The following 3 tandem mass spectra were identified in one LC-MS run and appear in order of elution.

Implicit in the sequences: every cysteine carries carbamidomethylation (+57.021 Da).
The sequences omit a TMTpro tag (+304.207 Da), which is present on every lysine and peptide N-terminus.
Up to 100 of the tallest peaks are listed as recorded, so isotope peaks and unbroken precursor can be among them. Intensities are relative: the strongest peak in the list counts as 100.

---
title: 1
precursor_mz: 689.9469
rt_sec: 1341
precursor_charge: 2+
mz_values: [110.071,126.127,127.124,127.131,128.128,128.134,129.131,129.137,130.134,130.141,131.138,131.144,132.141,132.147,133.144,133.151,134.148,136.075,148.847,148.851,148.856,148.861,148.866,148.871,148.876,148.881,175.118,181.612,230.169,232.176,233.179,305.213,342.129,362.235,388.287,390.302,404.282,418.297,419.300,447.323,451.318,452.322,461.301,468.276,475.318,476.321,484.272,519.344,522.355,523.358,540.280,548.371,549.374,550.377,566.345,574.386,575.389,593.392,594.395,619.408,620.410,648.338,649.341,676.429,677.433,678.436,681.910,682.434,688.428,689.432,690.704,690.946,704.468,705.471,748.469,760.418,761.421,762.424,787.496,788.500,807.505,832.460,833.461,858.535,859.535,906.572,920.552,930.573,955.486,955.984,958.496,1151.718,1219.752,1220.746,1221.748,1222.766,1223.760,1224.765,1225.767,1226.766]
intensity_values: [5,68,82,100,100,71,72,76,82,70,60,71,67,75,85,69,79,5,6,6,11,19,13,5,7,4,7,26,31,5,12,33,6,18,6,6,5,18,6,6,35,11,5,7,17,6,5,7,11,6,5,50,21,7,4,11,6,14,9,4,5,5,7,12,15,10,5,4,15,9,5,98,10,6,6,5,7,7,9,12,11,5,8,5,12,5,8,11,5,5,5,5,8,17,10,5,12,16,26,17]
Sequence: ITIAPQK
P(correct): 0.90
Bond coverage: 4 of 6; Taxon: Homo sapiens
Marked peaks: 127.13 reporter ion; 128.13 reporter ion; 133.14 reporter ion; 127.12 reporter ion; 130.13 reporter ion; 134.15 reporter ion; 129.14 reporter ion; 132.15 reporter ion; 129.13 reporter ion; 131.14 reporter ion; 128.13 reporter ion; 130.14 reporter ion; 133.15 reporter ion; 126.13 reporter ion; 132.14 reporter ion; 131.14 reporter ion; 451.32 y1; 305.21 whole tag; 418.30 b1; 676.43 y3; 452.32 y1 M+1; 519.34 b2; 390.30 a1; 419.30 b1 M+1

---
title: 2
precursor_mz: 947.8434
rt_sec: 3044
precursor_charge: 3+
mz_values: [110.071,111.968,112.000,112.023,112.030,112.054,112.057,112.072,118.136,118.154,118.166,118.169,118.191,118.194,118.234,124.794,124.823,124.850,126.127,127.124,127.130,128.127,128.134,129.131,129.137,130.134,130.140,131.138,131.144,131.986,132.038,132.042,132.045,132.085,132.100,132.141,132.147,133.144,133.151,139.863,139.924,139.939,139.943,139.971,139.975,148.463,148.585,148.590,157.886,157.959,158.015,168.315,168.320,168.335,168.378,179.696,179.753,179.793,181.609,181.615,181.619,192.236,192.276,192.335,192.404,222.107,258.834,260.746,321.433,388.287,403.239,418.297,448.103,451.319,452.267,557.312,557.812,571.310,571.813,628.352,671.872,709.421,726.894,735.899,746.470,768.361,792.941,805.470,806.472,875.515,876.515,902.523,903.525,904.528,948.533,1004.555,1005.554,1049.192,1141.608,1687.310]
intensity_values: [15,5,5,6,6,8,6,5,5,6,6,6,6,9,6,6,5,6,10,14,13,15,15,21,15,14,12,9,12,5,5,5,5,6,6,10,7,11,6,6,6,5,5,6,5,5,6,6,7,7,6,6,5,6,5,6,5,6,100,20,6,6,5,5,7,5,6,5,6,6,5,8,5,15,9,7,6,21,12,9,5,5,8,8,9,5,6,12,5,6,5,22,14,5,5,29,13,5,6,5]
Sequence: LSQLEEHLSQLQDNPPQEK
P(correct): 0.90
Bond coverage: 8 of 18; Taxon: Homo sapiens
Marked peaks: 1004.56 b6; 902.52 y5; 571.31 b7++; 129.13 reporter ion; 110.07 imm. H; 129.14 reporter ion; 128.13 reporter ion; 451.32 y1; 128.13 reporter ion; 130.13 reporter ion; 903.53 y5 M+1; 127.12 reporter ion; 1005.55 b6 M+1; 127.13 reporter ion; 805.47 y4; 571.81 b7++ M+1; 130.14 reporter ion; 131.14 reporter ion; 133.14 reporter ion; 126.13 reporter ion; 132.14 reporter ion; 131.14 reporter ion; 746.47 b4; 418.30 b1; 132.15 reporter ion; 1141.61 b7; 133.15 reporter ion; 875.52 b5; 904.53 y5 M+2; 876.52 b5 M+1; 806.47 y4 M+1; 403.24 y4++

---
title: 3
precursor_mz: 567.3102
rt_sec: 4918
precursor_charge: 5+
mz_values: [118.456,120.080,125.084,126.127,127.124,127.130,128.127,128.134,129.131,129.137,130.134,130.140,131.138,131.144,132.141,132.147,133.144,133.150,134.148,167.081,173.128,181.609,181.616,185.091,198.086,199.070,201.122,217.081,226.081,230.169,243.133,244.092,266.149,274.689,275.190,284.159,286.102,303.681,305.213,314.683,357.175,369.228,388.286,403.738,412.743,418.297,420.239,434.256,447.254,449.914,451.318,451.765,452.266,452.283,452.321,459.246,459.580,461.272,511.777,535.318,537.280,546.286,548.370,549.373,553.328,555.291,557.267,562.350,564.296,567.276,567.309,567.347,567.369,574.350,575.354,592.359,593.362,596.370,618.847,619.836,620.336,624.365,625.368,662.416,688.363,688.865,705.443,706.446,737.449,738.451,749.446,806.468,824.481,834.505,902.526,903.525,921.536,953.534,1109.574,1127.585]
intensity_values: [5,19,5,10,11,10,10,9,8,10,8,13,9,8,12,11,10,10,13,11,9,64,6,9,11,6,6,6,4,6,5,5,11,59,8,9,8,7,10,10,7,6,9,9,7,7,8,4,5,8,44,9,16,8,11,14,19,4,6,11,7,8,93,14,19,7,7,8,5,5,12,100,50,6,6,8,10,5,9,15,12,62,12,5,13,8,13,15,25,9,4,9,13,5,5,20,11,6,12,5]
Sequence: FTALSSESIENLPSVFGSNPK
P(correct): 0.99
Bond coverage: 13 of 20; Taxon: Homo sapiens
Marked peaks: 548.37 y2; 624.37 b3; 274.69 y2++; 451.32 y1; 737.45 b4; 553.33 b2; 120.08 imm. F; 549.37 y2 M+1; 824.48 b5; 134.15 reporter ion; 130.14 reporter ion; 625.37 b3 M+1; 567.31 parent^5; 1109.57 b8-H2O; 132.14 reporter ion; 535.32 b2-H2O; 127.12 reporter ion; 132.15 reporter ion; 167.08 int PS-H2O; 266.15 int PSV-H2O; 133.14 reporter ion; 133.15 reporter ion; 129.14 reporter ion; 126.13 reporter ion; 127.13 reporter ion; 305.21 whole tag; 128.13 reporter ion; 403.74 y5++; 173.13 int LS-CO; 738.45 b4 M+1; 131.14 reporter ion; 618.85 y9++; 284.16 int PSV; 128.13 reporter ion; 806.47 y5; 185.09 int PS; 131.14 reporter ion; 129.13 reporter ion; 275.19 y2++ M+1; 130.13 reporter ion; 452.28 b1; 357.18 int IEN; 953.53 y6; 217.08 int SE; 199.07 int SE-H2O; 201.12 int LS; 596.37 a3; 244.09 int EN; 243.13 int IE; 662.42 y3; 1127.59 b8; 226.08 int EN-H2O; 749.45 y4

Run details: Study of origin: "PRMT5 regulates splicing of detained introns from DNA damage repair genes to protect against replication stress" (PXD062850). The sample was sourced from Homo sapiens. Urea lysis, reduction and alkylation, chloroform-methanol precipitation, LysC/trypsin digestion, TMT labelling, basic pH reversed-phase fractionation (96 concatenated to 24, 12 analysed), LC-MS/MS on Orbitrap Eclipse. Experimental condition: material: Merkel cell carcinoma cells. Digest: trypsin. Which instrument and fragmentation? Orbitrap Eclipse and HCD.